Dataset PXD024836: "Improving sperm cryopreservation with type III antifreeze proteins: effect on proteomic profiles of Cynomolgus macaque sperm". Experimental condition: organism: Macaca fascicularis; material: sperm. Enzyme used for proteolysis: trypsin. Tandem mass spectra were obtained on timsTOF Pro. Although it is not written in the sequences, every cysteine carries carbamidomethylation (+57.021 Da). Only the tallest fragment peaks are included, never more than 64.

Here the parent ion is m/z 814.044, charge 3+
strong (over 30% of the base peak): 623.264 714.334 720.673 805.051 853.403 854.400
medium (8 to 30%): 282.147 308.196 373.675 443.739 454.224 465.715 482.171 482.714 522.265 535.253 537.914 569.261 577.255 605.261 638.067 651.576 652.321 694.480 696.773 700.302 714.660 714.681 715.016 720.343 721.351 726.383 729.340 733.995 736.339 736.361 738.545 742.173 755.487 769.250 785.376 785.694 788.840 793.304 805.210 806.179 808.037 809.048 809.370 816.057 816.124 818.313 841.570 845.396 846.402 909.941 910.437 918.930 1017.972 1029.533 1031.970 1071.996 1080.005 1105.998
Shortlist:
1. D(-h2o)AIPENLPPLTADFAEDKDVCK (confidence 35%)
2. something unlisted (confidence 65%)
Ion assignments: 482.714 y8++, 853.403 y15++, 909.941 y16++, 1080.005 y19++, 720.343 y19+++, 282.147 b3, 1017.972 b19++, 373.675 y6-H2O++, 605.261 b6-NH3, 808.037 parent-H2O+++, 910.437 y16++ isotope